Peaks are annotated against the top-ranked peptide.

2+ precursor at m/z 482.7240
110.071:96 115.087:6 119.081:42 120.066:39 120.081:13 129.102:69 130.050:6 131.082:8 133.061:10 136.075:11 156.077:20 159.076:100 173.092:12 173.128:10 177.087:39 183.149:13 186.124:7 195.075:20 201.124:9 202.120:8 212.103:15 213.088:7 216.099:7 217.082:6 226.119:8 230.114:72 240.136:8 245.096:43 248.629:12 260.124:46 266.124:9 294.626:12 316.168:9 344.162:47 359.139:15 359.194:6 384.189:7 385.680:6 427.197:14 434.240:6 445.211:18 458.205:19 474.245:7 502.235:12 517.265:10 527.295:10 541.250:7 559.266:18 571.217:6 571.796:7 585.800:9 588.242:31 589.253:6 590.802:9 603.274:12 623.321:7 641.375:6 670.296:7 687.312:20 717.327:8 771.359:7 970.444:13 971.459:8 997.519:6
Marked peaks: 120.066 -> y1 +T; 177.087 -> y2 +G; 230.114 -> b2 +TQ; 588.242 -> b5 +NPM(ox); 687.312 -> b6 +V; 159.076 -> y2-H2O; 260.124 -> y3-H2O; 359.194 -> y4-H2O; 603.274 -> y6-H2O; 717.327 -> y7-H2O; 212.103 -> b2-H2O; 213.088 -> b2-NH3; 571.217 -> b5-NH3; 202.120 -> a2; 173.128 -> int VT-CO; 201.124 -> int VT; 245.096 -> int PM(ox); 344.162 -> int PM(ox)V; 359.139 -> int NPM(ox); 445.211 -> int PM(ox)VT; 458.205 -> int NPM(ox)V; 502.235 -> int PM(ox)VTG
Likeliest peptide: TQNPM(ox)VTGT (confidence 0.99)
Monoisotopic mass: 963.4331 Da | Precursor mass error: +0.3 ppm | Share of listed intensity explained: 50% | Bonds covered: 5 of 8 | Taxon: Homo sapiens | Neutral mass: 963.433 Da

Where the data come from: The study's record names Escherichia coli and Homo sapiens. The study asks whether proteasome-derived peptides act as antimicrobial defense peptides and how proteasome composition changes during bacterial infection. A549 lung epithelial cells were infected with Salmonella enterica for 1 or 4 hours in triplicate and analysed by whole-cell shotgun proteomics, peptidomics of proteasome-derived peptides (MAPP) and proteasome pull-down proteomics. Recorded for this sample: strain: A549; material: cells. Which protease was used? None; the peptides were measured undigested. Run on Orbitrap Exploris 480, fragmented with HCD.